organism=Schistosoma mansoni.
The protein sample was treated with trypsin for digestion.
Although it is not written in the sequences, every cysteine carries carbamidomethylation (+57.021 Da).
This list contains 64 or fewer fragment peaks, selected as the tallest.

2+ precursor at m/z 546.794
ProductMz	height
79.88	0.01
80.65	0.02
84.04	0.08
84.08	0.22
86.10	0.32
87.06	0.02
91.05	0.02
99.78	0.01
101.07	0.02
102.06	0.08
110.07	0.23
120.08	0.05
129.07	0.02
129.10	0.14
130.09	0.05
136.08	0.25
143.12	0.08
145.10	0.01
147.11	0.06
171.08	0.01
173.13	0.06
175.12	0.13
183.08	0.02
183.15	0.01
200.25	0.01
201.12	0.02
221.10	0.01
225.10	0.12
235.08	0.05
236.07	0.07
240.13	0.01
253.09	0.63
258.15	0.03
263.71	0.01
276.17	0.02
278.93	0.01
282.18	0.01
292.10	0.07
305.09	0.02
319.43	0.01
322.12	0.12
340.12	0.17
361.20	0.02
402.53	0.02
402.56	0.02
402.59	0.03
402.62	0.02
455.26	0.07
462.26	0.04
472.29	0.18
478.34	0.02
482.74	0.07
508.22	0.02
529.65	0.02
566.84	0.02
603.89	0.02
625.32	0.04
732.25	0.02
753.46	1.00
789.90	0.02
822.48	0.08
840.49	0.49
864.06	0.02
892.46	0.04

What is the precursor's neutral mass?
The neutral mass is 1091.573 Da, from (m/z − 1.00728) × 2.

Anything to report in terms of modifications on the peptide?
No, there is none to report.

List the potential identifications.
DHSPAIPISR (prob. 99%)

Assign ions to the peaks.
immonium L/I 86.10
immonium H 110.07
IS-CO internal 173.13
y1+ 175.12
IS internal 201.12
a2+ 225.10
b2-H2O+ 235.08
b2+ 253.09
PAI internal 282.18
b3-H2O+ 322.12
b3+ 340.12
y4-NH3+ 455.26
y4+ 472.29
b5+ 508.22
y7+ 753.46
y8-H2O+ 822.48
y8+ 840.49

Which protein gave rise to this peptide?
DUF4139 domain-containing protein (A0A5K4ENJ7), residues 638 to 647; number of other genes with the same peptide: 3.